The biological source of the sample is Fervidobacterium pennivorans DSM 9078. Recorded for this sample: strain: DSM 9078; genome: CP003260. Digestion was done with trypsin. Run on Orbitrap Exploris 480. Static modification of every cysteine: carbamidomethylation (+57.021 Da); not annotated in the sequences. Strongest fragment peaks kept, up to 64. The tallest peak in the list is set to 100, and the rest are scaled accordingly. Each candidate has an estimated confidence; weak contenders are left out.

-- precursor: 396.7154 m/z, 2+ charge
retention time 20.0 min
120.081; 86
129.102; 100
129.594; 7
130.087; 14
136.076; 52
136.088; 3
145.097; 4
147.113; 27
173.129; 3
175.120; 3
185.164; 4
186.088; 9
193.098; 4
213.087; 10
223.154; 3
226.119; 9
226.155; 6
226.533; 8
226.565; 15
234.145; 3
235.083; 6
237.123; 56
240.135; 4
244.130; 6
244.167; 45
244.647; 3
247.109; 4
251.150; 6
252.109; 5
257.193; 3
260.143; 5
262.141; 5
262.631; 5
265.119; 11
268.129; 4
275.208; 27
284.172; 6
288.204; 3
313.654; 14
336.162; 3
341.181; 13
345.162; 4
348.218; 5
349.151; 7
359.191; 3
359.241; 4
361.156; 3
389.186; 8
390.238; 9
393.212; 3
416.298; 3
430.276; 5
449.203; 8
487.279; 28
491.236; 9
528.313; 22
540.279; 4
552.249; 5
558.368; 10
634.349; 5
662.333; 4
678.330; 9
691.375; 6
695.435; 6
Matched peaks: 147.113 [y(1) +K] | 244.167 [y(2) +P] | 528.313 [y(5) +ANV] | 691.375 [y(6) +Y] | 265.119 [b(2) +TY] | 129.102 [y(1)-18] | 130.087 [y(1)-17] | 226.155 [y(2)-18] | 247.109 [b(2)-18] | 237.123 [a(2)] | 349.151 [YAN internal] | 136.076 [immonium Y]
Call: TYANVPK
Assignment confidence: high
Calculated monoisotopic mass: 791.4178 Da; Mass error: -1.9 ppm; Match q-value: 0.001; Source protein: NADH:ubiquinone oxidoreductase, NADH-binding (51 kD) subunit (Ferpe_0861, H9UBT2); Taxon: Fervidobacterium pennivorans; Measured neutral mass: 791.416 Da; Cleavage: one end was not made by the enzyme